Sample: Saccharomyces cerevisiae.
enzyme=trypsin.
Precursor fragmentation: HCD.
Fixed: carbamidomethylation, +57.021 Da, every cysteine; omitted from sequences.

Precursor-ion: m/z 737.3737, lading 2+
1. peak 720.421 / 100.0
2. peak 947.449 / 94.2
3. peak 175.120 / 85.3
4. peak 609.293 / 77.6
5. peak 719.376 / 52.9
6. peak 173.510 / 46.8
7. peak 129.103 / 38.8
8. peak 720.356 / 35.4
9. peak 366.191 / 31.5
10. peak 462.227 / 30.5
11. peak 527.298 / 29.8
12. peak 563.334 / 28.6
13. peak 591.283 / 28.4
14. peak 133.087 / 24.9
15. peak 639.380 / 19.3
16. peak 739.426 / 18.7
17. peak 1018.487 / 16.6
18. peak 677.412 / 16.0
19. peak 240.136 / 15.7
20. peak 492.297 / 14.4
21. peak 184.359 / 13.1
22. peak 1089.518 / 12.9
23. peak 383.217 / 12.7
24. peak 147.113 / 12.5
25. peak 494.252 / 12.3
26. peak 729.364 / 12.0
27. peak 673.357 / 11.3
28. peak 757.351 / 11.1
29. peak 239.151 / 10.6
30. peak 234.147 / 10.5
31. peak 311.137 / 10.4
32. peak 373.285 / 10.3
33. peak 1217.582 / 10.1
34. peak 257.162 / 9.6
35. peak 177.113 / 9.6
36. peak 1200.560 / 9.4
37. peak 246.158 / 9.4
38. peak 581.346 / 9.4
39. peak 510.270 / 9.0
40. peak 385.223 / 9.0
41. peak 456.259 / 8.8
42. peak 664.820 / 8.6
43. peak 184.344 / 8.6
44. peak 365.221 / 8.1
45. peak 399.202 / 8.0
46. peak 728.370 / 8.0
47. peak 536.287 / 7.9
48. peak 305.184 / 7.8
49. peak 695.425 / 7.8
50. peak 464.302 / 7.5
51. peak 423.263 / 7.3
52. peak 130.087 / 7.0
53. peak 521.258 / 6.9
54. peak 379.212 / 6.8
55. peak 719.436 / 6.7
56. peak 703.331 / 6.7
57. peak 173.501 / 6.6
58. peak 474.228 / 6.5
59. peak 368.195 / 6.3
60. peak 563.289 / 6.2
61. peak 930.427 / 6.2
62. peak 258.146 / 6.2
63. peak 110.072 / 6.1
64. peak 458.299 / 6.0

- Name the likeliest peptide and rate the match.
  KQQAAPGGNTSEASK
P(correct): 0.99

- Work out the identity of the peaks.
  147.113 = y1, 234.147 = y2, 305.184 = y3, 521.258 = y5, 947.449 = y10, 474.228 = y10++, 1018.487 = y11, 1089.518 = y12, 1217.582 = y13, 609.293 = y13++, 257.162 = b2, 385.223 = b3, 456.259 = b4, 527.298 = b5, 129.103 = y1-H2O, 130.087 = y1-NH3, 930.427 = y10-NH3, 1200.560 = y13-NH3, 239.151 = b2-H2O, 240.136 = b2-NH3, 368.195 = b3-NH3, 510.270 = b5-NH3, 728.370 = precursor-H2O++, 399.202 = internal QQAA